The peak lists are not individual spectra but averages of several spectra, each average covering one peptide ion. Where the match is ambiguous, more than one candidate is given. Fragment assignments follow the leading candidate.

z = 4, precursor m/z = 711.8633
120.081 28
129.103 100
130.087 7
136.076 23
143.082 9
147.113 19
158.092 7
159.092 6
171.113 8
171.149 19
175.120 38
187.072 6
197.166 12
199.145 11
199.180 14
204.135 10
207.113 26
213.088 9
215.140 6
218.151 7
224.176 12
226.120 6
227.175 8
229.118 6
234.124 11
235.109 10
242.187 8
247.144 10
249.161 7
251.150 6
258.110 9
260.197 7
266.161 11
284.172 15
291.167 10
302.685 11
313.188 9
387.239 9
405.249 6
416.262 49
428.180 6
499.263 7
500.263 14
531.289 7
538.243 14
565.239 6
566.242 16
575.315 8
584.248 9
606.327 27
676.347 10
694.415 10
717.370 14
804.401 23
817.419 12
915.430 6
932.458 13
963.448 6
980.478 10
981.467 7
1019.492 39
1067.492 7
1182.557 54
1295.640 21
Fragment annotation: 136.076 Y immonium, 158.092 y1-NH3, 159.092 W immonium, 175.120 y1, 207.113 a2, 235.109 b2, 405.249 KLY internal, 416.262 y4, 531.289 y5, 717.370 y6, 804.401 y7, 915.430 y8-NH3, 932.458 y8, 1019.492 y9, 1182.557 y10, 1295.640 y11
Candidates, best first:
#1 AYYSPGSPLLDTRKLYSQSWDAGLR (confidence 0.90)
Modifications: none; Chemical formula: C129H194N34O39; Bonds covered: 10 of 24; From protein: Vitamin B12 transporter BtuB (btuB, P06129); Species: Escherichia coli; Stretches of unproven order: A1-Y2, Y3-K14, A22-L24

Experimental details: Organism of origin: Escherichia coli. Fragmentation: HCD.